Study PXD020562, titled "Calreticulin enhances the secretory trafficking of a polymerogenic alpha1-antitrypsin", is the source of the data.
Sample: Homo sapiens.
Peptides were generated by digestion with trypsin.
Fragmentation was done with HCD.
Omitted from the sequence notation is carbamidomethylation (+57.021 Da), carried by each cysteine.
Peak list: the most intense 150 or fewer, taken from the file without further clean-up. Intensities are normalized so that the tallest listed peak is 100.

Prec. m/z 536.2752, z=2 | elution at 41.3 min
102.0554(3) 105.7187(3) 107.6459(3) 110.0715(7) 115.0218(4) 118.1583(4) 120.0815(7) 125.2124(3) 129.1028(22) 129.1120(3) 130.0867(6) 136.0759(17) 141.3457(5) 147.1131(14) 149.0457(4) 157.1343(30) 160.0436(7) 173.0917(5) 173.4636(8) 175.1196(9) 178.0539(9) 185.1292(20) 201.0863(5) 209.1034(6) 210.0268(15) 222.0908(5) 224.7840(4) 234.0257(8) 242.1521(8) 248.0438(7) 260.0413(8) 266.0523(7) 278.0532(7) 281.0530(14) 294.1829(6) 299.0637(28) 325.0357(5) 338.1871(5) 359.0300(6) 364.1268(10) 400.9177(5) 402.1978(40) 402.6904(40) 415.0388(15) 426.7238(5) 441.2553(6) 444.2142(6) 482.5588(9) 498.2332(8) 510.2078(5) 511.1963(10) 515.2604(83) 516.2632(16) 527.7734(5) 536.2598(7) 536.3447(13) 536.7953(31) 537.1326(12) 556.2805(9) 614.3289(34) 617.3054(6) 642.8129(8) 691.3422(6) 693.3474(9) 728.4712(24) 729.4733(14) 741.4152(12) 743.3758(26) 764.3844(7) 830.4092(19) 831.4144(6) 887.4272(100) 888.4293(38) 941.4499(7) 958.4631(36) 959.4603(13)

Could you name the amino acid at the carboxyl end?
K, lysine.

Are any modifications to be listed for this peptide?
No, none.

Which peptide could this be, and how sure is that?
#1 LAGHQETSTK: 0.98

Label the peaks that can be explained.
147.1131  y1
693.3474  y6
830.4092  y7
887.4272  y8
444.2142  y8++
958.4631  y9
185.1292  b2
242.1521  b3
129.1028  y1-H2O
130.0867  y1-NH3
941.4499  y9-NH3
157.1343  a2
527.7734  p-NH3++
102.0554  immonium E
110.0715  immonium H
831.4144  y7 M+1
888.4293  y8 M+1
959.4603  y9 M+1

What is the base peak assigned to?
For m/z 887.4272, the assignment is y8: the last 8 residues (GHQETSTK), charge 1+.

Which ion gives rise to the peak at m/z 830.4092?
m/z 830.4092 is y7: the last 7 residues (HQETSTK), charge 1+.

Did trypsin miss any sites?
No, none.